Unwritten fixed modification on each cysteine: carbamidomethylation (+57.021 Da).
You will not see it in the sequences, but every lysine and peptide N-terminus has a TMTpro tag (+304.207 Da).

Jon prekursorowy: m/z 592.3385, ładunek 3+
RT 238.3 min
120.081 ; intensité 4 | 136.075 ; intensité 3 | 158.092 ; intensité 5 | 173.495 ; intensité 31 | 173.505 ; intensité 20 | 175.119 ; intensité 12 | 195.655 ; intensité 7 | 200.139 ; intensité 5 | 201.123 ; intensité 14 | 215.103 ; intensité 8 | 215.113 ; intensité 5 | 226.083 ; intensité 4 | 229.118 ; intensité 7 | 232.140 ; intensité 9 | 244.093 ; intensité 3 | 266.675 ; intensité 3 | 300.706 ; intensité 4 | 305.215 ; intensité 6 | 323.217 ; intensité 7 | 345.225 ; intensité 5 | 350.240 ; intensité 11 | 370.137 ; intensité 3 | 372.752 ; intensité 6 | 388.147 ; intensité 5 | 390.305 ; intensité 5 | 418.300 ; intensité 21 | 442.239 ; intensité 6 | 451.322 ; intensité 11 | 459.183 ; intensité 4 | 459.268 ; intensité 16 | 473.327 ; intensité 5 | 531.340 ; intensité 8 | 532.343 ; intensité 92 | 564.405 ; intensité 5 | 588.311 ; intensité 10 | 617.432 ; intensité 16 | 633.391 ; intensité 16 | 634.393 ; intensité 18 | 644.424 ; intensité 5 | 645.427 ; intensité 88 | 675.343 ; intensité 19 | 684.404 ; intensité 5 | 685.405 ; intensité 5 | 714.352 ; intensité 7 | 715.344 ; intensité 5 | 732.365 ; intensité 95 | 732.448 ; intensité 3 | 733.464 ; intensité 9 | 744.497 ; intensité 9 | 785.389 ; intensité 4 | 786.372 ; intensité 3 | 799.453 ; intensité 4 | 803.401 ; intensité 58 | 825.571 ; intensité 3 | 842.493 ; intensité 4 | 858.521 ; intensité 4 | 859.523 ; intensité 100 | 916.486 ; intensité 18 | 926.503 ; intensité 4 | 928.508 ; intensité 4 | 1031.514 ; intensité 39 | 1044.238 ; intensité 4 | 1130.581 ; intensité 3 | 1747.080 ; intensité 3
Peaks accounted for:
ion	m/z
y1	175.119
y2	232.140
y3	345.225
y4	459.268
y5	588.311
y6	675.343
y7	732.365
y8	803.401
y9	916.486
y10	1031.514
y11	1130.581
b1	418.300
b2	532.343
b3	645.427
b4	744.497
b5	859.523
y1-NH3	158.092
y2-NH3	215.113
y4-NH3	442.239
y7-H2O	714.352
y7-NH3	715.344
y8-H2O	785.389
y8-NH3	786.372
b5-NH3	842.493
a1	390.305
a3	617.432
internal DL-CO	201.123
internal VD	215.103
internal EN-H2O	226.083
internal DL	229.118
internal EN	244.093
internal GSEN	388.147
intact tag	305.215
First choice: LNLVDLAGSENIGR (99%)
Modifications: only the fixed ones; Theoretical neutral mass: 1773.9910 Da; Precursor error: +1.5 ppm; Intensity explained: 76%; Bonds covered: 13 of 13; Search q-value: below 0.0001; Species: Mus musculus; Neutral mass: 1773.994 Da

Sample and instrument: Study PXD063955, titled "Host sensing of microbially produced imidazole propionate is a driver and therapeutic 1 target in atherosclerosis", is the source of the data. The biological material was derived from Mus musculus. For digestion, trypsin was used. Mass spectrometer Orbitrap Fusion, fragmentation HCD.